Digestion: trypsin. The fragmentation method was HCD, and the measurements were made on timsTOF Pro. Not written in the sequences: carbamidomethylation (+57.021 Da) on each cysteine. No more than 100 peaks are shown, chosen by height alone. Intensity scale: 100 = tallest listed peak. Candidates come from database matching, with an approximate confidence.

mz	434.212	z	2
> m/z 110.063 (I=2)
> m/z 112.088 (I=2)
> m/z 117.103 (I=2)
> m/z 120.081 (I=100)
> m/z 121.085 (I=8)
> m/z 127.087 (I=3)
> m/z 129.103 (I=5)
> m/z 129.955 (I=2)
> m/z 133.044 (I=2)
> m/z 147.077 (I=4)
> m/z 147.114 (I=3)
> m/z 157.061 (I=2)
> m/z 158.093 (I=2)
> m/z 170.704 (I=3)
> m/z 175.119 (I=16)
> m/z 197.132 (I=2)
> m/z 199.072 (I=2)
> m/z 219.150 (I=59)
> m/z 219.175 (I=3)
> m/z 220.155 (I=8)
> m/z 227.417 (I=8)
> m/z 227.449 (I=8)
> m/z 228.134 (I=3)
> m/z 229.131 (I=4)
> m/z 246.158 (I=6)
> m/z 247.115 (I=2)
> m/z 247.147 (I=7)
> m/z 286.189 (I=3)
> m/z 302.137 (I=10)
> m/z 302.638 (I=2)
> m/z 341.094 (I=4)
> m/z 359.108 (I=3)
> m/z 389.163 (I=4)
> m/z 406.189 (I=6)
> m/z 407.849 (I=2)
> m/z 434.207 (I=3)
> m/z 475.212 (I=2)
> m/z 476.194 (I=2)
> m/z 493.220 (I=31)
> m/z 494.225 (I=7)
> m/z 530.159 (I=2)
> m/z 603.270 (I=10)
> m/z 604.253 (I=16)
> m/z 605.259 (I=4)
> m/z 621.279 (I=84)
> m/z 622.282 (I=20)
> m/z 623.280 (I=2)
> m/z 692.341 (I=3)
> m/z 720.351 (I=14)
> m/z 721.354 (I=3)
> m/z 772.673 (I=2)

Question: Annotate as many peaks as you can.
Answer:
175.12 → y1
246.16 → y2
406.19 → y3
493.22 → y4
247.12 → y4++
621.28 → y5
720.35 → y6
247.15 → b2
158.09 → y1-NH3
389.16 → y3-NH3
475.21 → y4-H2O
476.19 → y4-NH3
603.27 → y5-H2O
302.14 → y5-H2O++
229.13 → b2-H2O
604.25 → b5-H2O
219.15 → a2
228.13 → int(VQ)
112.09 → Imm-R-NH3
120.08 → Imm-F
133.04 → Imm-C(cam)
121.09 → Imm-F iso1
220.16 → a2 iso1
302.64 → y5-H2O++ iso1
494.23 → y4 iso1
605.26 → b5-H2O iso1
622.28 → y5 iso1
623.28 → y5 iso2
721.35 → y6 iso1

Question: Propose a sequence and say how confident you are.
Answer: FVQSCAR, probability 0.99

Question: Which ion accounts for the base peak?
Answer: m/z 120.081: Imm-F, the immonium ion of phenylalanine.

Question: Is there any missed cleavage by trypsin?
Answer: No missed cleavages.

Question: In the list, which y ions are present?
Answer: y1, y2, y3, y4, y5 and y6.